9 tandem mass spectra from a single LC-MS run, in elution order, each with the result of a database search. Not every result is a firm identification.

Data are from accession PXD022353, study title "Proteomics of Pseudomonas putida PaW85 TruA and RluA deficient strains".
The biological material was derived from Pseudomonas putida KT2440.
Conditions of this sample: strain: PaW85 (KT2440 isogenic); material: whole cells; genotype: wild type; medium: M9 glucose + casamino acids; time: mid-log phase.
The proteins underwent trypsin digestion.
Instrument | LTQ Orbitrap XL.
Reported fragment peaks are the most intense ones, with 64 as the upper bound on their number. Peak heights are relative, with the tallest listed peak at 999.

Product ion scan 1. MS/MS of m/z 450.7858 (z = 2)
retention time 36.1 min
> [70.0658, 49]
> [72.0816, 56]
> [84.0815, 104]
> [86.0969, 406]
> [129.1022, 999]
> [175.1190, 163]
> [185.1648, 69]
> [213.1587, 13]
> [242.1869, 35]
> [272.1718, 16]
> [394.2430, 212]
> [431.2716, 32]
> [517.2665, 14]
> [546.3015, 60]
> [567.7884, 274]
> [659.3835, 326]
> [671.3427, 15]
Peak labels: imm(K-NH3) (84.0815), imm(L/I) (86.0969), y1+ (175.1190), b2+ (242.1869), y4+ (546.3015), y5+ (659.3835)
Candidate sequences:
  KLLKENR (75%)
  other (25%)

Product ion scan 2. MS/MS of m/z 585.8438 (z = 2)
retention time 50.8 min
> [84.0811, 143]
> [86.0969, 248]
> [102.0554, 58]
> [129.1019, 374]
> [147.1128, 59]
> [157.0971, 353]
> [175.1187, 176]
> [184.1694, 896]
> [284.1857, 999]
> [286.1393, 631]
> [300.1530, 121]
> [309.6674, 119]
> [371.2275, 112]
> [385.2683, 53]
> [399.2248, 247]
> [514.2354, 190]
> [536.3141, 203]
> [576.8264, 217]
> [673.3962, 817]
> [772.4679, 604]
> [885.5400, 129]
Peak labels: imm(K-NH3) (84.0811), imm(L/I) (86.0969), imm(E) (102.0554), a2+ (129.1019), y1+ (147.1128), b2+ (157.0971), b3+ (286.1393), internal GEL (300.1530), a4+ (371.2275), b4+ (399.2248), y11++ (536.3141), y7+ (673.3962), y8+ (772.4679), y9+ (885.5400)
Candidate sequences:
  VGELVANAAAKK (95%)
PTMs: none; Protein match: Aldehyde dehydrogenase (aldA, Q88K06); Species: Pseudomonas putida

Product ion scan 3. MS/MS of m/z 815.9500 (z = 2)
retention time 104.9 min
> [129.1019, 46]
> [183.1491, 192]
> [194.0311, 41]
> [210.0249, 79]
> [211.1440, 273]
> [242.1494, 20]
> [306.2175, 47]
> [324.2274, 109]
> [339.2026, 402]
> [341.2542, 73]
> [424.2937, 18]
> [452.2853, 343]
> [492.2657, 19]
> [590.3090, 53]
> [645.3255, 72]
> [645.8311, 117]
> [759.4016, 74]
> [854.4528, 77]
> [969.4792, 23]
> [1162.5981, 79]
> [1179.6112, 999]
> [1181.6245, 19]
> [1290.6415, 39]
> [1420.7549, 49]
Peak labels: y1-H2O+ (129.1019), a2+ (183.1491), b2+ (211.1440), internal LQ (242.1494), b3-H2O+ (306.2175), b3+ (324.2274), internal PLQ (339.2026), a4+ (424.2937), b4+ (452.2853), y11++ (590.3090), y12-H2O++ (645.3255), y12-NH3++ (645.8311), y14++ (759.4016), y8+ (854.4528), y9+ (969.4792), y11+ (1179.6112), y12-NH3+ (1290.6415), y13+ (1420.7549)
Candidate sequences:
  LPLQPLDAQGSNHLK (90%)
PTMs: none; Protein match: 4-hydroxy-tetrahydrodipicolinate synthase (PP_2036, Q88L99); Species: Pseudomonas putida

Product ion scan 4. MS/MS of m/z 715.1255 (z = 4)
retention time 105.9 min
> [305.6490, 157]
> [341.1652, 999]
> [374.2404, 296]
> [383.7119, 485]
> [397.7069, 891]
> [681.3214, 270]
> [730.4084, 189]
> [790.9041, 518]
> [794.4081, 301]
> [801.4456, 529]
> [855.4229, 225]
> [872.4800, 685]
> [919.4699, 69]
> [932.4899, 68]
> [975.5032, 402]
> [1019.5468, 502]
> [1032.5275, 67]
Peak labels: y6++ (341.1652), y7++ (397.7069), y6+ (681.3214), y7+ (794.4081)
Candidate sequences:
  EEIC(cam)RPM(ox)VRPLQPRATIINAGEYK (60%)
  other (40%)

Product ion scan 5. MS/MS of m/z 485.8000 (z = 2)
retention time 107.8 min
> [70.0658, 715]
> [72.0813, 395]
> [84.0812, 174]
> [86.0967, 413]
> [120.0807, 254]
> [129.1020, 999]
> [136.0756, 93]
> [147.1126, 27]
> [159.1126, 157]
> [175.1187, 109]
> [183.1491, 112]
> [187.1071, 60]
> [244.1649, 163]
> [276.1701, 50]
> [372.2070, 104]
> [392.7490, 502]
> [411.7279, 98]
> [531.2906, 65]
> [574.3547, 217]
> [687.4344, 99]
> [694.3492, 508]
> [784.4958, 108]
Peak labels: imm(P) (70.0658), imm(V) (72.0813), imm(K-NH3) (84.0812), imm(L/I) (86.0967), y1-H2O+ (129.1020), y1+ (147.1126), a2+ (159.1126), b2+ (187.1071), y8++ (392.7490), y6+ (574.3547), y7+ (687.4344), y8+ (784.4958)
Candidate sequences:
  VSPLGLGTVK (85%)
  other (15%)
PTMs: none; Protein match: D-arabinose 1-dehydrogenase (PP_4932, Q88D95); Species: Pseudomonas putida

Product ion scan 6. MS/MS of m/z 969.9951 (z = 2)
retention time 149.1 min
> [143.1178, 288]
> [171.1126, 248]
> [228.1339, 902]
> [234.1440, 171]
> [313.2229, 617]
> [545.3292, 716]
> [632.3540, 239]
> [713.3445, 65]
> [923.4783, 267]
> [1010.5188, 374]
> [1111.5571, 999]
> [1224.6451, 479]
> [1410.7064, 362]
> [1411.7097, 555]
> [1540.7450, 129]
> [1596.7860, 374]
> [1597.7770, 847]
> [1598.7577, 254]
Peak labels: no ion series assigned
Candidate sequences: no confident match

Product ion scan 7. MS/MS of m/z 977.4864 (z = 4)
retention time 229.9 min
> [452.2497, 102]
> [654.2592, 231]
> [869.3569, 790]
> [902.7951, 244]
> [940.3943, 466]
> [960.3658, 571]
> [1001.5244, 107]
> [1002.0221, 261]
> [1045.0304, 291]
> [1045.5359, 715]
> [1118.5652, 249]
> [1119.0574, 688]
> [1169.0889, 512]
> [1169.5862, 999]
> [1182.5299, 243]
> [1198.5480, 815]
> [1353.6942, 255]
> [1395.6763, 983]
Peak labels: no ion series assigned
Candidate sequences: no confident match

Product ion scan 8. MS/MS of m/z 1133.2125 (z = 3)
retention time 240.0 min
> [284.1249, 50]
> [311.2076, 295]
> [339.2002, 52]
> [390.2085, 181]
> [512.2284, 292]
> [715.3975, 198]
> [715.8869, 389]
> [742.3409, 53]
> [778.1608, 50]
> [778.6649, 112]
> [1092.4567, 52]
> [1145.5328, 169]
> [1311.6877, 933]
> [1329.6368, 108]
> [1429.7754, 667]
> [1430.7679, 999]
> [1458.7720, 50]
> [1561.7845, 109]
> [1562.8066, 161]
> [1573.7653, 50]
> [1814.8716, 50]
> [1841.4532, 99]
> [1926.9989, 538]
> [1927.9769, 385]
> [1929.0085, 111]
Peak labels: no ion series assigned
Candidate sequences: no confident match

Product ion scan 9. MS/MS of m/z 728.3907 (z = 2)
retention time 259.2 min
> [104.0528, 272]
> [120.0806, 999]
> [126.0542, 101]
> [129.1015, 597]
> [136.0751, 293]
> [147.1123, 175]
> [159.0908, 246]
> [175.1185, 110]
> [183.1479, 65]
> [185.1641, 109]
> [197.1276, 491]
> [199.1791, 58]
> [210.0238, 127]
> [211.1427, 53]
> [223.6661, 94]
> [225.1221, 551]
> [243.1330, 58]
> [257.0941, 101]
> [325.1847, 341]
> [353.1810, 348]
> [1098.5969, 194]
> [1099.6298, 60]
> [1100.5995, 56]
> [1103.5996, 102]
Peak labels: no ion series assigned
Candidate sequences: unassigned